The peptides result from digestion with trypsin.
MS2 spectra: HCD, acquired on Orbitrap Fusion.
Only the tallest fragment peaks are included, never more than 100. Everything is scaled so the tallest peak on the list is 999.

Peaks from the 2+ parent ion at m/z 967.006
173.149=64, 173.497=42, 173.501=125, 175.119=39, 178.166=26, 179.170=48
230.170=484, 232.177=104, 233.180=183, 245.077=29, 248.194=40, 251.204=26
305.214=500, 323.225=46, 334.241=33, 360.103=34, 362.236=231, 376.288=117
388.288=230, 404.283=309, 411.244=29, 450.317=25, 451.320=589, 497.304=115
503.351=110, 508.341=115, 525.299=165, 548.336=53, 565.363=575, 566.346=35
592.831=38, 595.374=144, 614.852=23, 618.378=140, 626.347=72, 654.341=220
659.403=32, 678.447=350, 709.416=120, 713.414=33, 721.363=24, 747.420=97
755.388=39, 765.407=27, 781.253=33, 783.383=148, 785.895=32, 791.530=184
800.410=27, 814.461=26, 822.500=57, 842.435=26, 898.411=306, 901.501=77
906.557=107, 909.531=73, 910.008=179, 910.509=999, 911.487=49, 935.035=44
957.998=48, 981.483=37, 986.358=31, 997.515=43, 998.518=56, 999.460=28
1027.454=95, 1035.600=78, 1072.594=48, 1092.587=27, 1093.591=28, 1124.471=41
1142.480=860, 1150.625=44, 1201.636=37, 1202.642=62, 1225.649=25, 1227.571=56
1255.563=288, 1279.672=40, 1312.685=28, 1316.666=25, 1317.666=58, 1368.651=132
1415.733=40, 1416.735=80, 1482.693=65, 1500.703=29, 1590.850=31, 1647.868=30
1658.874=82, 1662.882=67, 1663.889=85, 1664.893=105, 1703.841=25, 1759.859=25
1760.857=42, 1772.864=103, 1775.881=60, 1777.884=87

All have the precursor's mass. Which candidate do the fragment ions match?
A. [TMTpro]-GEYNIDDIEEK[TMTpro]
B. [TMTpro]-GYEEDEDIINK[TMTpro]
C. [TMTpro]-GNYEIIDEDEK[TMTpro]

Option B. The number of matched b and y ions is 7 for A, 18 for B and 3 for C.

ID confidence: 99%
Explained peaks: b7+ 1142.480, y1+ 451.320, y2+ 565.363, tag ion 305.214, y3+ 678.447, b5+ 898.411, b8+ 1255.563, b1+ 362.236, b3+ 654.341, y4+ 791.530, b2+ 525.299, b4+ 783.383, b9+ 1368.651, a2+ 497.304, y5+ 906.557, b6+ 1027.454, y6+ 1035.600, a3+ 626.347, b10+ 1482.693, a8+ 1227.571, y2-NH3+ 548.336, precursor-H2O++ 957.998, y7+ 1150.625, b7-H2O+ 1124.471, y8+ 1279.672, a4+ 755.388, int. DED 360.103, a1+ 334.241, int. ED 245.077, a6+ 999.460